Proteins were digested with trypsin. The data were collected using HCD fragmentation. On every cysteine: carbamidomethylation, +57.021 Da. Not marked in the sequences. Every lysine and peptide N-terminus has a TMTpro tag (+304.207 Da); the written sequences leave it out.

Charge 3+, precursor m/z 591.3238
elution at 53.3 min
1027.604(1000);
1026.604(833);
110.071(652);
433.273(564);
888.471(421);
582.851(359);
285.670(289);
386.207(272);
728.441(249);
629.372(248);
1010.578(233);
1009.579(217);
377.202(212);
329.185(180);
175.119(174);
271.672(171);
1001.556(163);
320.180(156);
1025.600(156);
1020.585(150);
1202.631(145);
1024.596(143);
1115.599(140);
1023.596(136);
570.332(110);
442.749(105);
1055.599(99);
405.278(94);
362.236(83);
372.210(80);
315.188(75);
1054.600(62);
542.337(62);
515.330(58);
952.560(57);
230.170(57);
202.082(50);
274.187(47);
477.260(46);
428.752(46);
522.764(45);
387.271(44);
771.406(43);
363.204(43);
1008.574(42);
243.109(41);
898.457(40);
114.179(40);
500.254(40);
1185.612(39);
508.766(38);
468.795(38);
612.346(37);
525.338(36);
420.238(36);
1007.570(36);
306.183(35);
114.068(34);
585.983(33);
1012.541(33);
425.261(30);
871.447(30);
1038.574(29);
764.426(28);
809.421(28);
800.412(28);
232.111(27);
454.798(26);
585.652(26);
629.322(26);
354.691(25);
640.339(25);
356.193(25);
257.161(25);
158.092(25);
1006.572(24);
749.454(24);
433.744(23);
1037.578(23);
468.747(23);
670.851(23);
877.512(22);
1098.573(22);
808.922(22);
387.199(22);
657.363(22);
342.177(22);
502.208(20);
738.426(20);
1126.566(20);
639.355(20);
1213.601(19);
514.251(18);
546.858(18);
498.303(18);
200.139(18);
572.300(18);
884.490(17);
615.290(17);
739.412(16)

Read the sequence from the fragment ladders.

A neutral mass of 1770.950 Da follows from the precursor at m/z 591.3238 with charge 3+.

y series, read from the C-terminus, starting from water plus a proton (19.018):
y1 175.119: +156.101 = R
y2 274.187: +99.068 = V
y3 387.271: +113.084 = L/I
y4 515.330: +128.059 = Q
y5 629.372: +114.042 = N
y6 728.441: +99.069 = V
y7 888.471: +160.030 = C(+57.02)
y8 1001.556: +113.085 = L/I
y9 1115.599: +114.043 = N
y10 1202.631: +87.032 = S
Going from the last y ion to the whole peptide (MH+): 569.33 = maybe H + Q, after taking off the terminal +304.21; order not shown

b series, N-terminal residue first, counted from a proton (1.007):
b1 362.236: +361.229 = G with the terminal +304.21
b2 433.273: +71.037 = A
b3 570.332: +137.059 = H
b4 657.363: +87.031 = S
b5 771.406: +114.043 = N
b6 884.490: +113.084 = L/I

It matches GAHSNLCVNQIVR, which is 1770.948 Da by calculation. These steps cannot tell L from I.

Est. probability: 99%
What each peak is: 110.071: Imm-H, 158.092: y1-NH3, 175.119: y1, 202.082: int. SN, 243.109: int. NQ, 257.161: y2-NH3, 274.187: y2, 285.670: b3++, 315.188: y5++, 320.180: b4-H2O++, 329.185: b4++, 342.177: int. VNQ, 356.193: int. NQI, 362.236: b1, 377.202: b5-H2O++, 386.207: b5++, 387.271: y3, 405.278: a2, 433.273: b2, 433.744: b6-H2O++, 442.749: b6++, 498.303: y4-NH3, 502.208: int. CVNQ, 514.251: b7-NH3++, 515.330: y4, 522.764: b7++, 542.337: a3, 570.332: b3, 572.300: b8++, 585.652: precursor-NH3+++, 585.983: precursor-NH3+++ isotope, 612.346: y5-NH3, 629.322: b9++, 629.372: y5, 639.355: b4-H2O, 657.363: b4, 728.441: y6, 771.406: b5, 871.447: y7-NH3, 884.490: b6, 888.471: y7, 1001.556: y8, 1098.573: y9-NH3, 1115.599: y9, 1126.566: b8-NH3, 1185.612: y10-NH3, 1202.631: y10